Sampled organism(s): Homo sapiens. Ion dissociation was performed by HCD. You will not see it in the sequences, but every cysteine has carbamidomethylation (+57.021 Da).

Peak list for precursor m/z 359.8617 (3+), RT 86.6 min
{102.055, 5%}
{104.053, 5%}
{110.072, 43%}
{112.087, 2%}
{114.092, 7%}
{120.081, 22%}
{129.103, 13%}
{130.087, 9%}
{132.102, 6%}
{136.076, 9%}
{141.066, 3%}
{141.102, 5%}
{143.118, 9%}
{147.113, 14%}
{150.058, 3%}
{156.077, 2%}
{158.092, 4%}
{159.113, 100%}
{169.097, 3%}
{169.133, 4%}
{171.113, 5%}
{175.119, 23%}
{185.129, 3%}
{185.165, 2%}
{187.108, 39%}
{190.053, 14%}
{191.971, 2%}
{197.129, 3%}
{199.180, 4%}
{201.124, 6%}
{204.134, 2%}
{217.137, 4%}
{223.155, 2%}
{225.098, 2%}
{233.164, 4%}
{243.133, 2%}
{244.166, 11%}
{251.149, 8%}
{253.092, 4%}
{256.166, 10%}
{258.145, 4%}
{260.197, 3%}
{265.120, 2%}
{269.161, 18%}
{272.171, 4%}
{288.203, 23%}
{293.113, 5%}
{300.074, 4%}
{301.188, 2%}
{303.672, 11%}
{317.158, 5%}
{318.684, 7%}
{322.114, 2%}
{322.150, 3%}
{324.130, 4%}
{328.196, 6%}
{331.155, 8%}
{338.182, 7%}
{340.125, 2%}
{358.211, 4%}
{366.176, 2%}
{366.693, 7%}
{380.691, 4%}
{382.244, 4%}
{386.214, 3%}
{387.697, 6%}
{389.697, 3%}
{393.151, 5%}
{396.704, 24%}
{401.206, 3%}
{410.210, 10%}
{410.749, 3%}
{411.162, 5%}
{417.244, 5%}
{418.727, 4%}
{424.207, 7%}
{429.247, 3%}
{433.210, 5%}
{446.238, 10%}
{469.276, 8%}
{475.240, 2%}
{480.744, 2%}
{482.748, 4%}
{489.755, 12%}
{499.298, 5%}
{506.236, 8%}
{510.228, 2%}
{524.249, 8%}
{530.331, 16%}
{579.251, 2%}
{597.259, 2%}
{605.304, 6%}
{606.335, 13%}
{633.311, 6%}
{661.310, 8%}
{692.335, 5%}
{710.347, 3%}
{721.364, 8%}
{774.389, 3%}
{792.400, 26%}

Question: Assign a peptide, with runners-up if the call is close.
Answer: VSVADHSLHL - very high

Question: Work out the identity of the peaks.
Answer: 110.072 is imm H | 114.092 is y1-H2O | 132.102 is y1 | 143.118 is internal-VA-CO | 159.113 is a2 | 169.097 is b2-H2O | 171.113 is internal-VA | 187.108 is b2 | 201.124 is internal-SL | 225.098 is internal-HS | 251.149 is y2-H2O | 253.092 is internal-DH | 258.145 is internal-SVA | 269.161 is y2 | 303.672 is y5^2 | 322.114 is internal-DHS-H2O | 324.130 is internal-ADH | 338.182 is internal-HSL | 340.125 is internal-DHS | 382.244 is y3 | 387.697 is y7-H2O^2 | 396.704 is y7^2 | 411.162 is internal-ADHS | 446.238 is y8^2 | 469.276 is y4 | 475.240 is internal-HSLH | 480.744 is y9-H2O^2 | 489.755 is y9^2 | 606.335 is y5 | 721.364 is y6 | 774.389 is y7-H2O | 792.400 is y7

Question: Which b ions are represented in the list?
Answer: b2.

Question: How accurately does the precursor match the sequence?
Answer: Referenced to the computed m/z of 359.8611, the error is +1.7 ppm.